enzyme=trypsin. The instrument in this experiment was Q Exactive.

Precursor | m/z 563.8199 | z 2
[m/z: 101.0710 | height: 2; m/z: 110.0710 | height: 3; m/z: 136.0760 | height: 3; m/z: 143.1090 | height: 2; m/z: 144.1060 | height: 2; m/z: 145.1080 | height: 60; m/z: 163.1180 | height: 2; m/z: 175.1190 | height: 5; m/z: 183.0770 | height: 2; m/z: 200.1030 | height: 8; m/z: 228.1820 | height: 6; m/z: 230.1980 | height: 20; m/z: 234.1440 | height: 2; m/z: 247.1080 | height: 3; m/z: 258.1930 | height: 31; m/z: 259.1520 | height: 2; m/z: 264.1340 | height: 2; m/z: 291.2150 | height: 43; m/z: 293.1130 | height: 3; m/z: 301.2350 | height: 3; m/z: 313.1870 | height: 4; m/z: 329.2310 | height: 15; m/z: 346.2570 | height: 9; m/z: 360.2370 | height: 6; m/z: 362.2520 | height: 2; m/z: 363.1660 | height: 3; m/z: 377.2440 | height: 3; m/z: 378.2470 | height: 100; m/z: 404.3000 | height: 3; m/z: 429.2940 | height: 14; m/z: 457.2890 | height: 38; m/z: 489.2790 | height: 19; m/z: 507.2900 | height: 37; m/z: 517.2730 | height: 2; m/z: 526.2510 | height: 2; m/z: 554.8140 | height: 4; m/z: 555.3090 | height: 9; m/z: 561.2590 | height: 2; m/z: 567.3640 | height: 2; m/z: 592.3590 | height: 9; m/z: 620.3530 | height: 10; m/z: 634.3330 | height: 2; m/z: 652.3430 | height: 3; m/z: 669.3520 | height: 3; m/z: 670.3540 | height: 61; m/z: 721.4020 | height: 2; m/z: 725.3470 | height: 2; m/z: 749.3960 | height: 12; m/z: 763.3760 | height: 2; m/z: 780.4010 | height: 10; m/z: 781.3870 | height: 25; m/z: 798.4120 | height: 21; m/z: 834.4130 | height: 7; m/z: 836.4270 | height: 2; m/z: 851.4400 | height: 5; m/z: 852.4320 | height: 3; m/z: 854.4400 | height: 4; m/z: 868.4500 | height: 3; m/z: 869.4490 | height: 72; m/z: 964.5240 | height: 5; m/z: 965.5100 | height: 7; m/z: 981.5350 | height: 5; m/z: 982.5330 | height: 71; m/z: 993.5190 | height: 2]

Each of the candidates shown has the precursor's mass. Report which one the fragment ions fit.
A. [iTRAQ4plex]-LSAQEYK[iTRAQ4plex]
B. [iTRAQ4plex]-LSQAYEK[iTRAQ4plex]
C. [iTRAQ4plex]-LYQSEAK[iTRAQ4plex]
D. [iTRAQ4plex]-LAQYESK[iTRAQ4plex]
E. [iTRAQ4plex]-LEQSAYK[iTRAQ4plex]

It is D, [iTRAQ4plex]-LAQYESK[iTRAQ4plex].

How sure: secure
Fragment assignments: y1 (291.2150), y2 (378.2470), y3 (507.2900), y4 (670.3540), y5 (798.4120), y6 (869.4490), b1 (258.1930), b2 (329.2310), b3 (457.2890), b4 (620.3530), b5 (749.3960), b6 (836.4270), y2-H2O (360.2370), y3-H2O (489.2790), y4-H2O (652.3430), y5-H2O (780.4010), y5-NH3 (781.3870), y6-H2O (851.4400), a1 (230.1980), a2 (301.2350), a3 (429.2940), a4 (592.3590), a5 (721.4020), parent-H2O++ (554.8140), parent-NH3++ (555.3090), internal-AQ (200.1030), internal-YE (293.1130), internal-AQY (363.1660), imm. Q (101.0710), imm. Y (136.0760), tag ion (145.1080)